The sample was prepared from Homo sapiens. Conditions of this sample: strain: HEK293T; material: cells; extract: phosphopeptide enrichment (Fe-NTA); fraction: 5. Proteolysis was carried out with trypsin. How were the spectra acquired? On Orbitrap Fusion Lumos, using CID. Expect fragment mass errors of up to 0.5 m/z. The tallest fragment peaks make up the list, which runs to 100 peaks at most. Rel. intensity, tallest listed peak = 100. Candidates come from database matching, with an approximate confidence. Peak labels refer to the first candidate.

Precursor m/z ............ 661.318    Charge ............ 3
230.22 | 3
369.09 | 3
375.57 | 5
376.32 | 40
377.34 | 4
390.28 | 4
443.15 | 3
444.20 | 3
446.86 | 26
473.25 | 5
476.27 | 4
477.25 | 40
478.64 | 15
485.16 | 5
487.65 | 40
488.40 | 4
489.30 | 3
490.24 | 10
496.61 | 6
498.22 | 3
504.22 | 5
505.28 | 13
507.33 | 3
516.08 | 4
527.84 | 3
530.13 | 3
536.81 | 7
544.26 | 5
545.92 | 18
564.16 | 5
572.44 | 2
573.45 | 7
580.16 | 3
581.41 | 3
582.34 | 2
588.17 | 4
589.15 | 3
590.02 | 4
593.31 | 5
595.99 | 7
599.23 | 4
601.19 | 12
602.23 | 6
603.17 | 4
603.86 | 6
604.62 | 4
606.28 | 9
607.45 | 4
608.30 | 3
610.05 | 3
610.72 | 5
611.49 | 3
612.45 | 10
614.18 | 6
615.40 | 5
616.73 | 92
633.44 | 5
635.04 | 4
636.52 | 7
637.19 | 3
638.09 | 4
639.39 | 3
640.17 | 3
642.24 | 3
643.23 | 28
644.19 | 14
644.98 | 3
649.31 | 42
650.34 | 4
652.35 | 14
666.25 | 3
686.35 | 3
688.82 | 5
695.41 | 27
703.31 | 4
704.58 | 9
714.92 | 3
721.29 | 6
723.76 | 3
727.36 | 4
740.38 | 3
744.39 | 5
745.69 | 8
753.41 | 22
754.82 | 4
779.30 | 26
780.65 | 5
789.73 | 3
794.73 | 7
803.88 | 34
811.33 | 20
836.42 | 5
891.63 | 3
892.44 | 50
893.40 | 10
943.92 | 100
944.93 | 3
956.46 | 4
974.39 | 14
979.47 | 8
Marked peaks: y_1 +K(tmt) = 376.32, y_2 +T = 477.25, y_3 +E = 606.28, y_4 +D = 721.29, y_5 +D = 836.42, y_7++ +SS(ph) = 545.92, b_4 = 666.25, b_5 +L = 779.30, b_6 +L = 892.44, b_6++ = 446.86, b_7 +S = 979.47, b_7++ = 490.24, b_11++ = 753.41, y_4-H2O = 703.31, b_11-H3PO4++ = 704.58, y_1 iso1 = 377.34, y_3 iso1 = 607.45, b_6 iso1 = 893.40
Proposed sequence: (tmt)-FDSSLLSS(ph)DDETK(tmt)
Probability correct: 95%
Monoisotopic mass: 1980.9335 Da | Share of listed intensity explained: 28% | Bond coverage: 9 of 12 | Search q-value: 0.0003 | Source protein: DNA excision repair protein ERCC-5 (ERCC5, P28715) | Species: Homo sapiens | Neutral mass: 1980.932 Da | Order taken from the database: F1-S4